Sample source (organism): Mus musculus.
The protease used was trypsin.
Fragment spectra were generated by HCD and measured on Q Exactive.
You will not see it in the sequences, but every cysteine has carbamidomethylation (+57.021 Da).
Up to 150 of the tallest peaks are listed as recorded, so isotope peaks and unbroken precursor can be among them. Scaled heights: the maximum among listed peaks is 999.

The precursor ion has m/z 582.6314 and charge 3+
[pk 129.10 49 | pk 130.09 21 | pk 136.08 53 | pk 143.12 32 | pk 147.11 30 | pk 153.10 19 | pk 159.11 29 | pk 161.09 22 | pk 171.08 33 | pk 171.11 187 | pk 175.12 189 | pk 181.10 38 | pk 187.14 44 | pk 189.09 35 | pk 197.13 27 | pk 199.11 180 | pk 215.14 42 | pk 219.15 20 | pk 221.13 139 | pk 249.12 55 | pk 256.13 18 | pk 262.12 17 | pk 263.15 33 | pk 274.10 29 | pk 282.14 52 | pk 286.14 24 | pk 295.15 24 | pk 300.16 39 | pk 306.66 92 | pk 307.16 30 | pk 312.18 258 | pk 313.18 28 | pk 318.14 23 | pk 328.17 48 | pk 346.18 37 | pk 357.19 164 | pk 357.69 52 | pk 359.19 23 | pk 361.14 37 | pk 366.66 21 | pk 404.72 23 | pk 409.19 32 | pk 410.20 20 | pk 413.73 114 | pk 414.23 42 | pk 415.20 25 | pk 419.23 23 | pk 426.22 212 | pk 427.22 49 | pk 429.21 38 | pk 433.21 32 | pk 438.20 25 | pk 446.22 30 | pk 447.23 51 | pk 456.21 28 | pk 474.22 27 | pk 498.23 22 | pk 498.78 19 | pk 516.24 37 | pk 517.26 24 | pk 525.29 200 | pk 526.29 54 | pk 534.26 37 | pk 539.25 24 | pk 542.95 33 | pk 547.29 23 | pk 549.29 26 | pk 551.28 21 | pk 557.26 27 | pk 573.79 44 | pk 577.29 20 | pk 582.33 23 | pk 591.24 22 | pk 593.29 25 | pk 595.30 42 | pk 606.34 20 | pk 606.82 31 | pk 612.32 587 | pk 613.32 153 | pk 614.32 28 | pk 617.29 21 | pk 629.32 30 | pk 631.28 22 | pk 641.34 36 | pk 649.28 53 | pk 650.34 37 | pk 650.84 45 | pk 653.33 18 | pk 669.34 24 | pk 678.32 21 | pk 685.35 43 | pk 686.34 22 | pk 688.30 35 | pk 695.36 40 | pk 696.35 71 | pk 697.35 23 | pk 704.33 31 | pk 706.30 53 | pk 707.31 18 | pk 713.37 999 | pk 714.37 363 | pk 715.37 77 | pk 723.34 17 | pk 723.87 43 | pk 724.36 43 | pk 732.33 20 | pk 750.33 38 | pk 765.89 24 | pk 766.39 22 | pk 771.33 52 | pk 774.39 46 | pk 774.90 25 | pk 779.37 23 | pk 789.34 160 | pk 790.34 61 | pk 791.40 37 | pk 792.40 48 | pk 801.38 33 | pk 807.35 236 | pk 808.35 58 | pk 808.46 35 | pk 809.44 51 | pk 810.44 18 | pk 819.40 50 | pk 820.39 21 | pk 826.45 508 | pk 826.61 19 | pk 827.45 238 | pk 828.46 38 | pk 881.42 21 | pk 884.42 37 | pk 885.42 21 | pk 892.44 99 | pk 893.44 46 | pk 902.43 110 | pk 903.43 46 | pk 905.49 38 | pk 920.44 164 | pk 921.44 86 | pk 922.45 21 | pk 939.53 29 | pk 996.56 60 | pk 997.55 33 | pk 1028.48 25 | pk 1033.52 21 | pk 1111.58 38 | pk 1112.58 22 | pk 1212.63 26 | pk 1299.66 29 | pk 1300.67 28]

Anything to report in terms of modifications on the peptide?
No modification to report.

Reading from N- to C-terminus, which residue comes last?
R, arginine.

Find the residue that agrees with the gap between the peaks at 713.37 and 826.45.
The residue mass of leucine or isoleucine (L/I) is 113.08, which matches the gap of 113.08.

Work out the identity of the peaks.
y1 +R (175.12), y2 +H (312.18), y3 +N (426.22), y4 +V (525.29), y4++ (263.15), y5 +S (612.32), y5++ (306.66), y6 +T (713.37), y6++ (357.19), y7 +L (826.45), y7++ (413.73), y8 +I (939.53), y9 +G (996.56), y9++ (498.78), y10 +D (1111.58), y11 +T (1212.63), y11++ (606.82), y12 +S (1299.66), y12++ (650.34), y13++ +F (723.87), y14++ +T (774.39), b2 +TP (199.11), b3 +T (300.16), b4 +F (447.23), b5 +S (534.26), b7 +TD (750.33), b8 +G (807.35), b9 +I (920.44), b10 +L (1033.52), y2-NH3 (295.15), y3-NH3 (409.19), y5-NH3 (595.30), y6-H2O (695.36), y6-NH3 (696.35), y7-H2O++ (404.72), y10-H2O++ (547.29), y14-NH3++ (765.89), b2-H2O (181.10), b3-H2O (282.14), b4-H2O (429.21), b5-H2O (516.24), b6-H2O (617.29), b7-H2O (732.33), b8-H2O (789.34), b9-H2O (902.43), a2 (171.11), a4 (419.23), a9 (892.44), int(ST-CO) (161.09), int(ST-H2O) (171.08), int(LT-CO) (187.14), int(ST) (189.09), int(LT-H2O) (197.13), int(LT) (215.14), int(TF-CO) (221.13), int(TF) (249.12), int(TDG) (274.10), int(DGI) (286.14), int(PTF-H2O) (328.17), int(PTF) (346.18), int(STDG) (361.14), int(PTFS) (433.21), int(PTFSTD) (649.28), y5++ isotope (307.16), y2 isotope (313.18), y6++ isotope (357.69), y7++ isotope (414.23), y5 isotope (613.32), y12++ isotope (650.84), y6-NH3 isotope (697.35), y6 isotope (714.37), y6 2nd isotope (715.37), y14-NH3++ isotope (766.39), y14++ isotope (774.90), b8-H2O isotope (790.34), b8 isotope (808.35), y7 isotope (827.45), y7 2nd isotope (828.46), a9 isotope (893.44), b9-H2O isotope (903.43), b9 isotope (921.44), b9 2nd isotope (922.45), y10 isotope (1112.58), y12 isotope (1300.67)

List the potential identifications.
TPTFSTDGILTSVNHR (confident, 98%)

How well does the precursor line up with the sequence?
Calc. m/z 582.6321, error -1.2 ppm.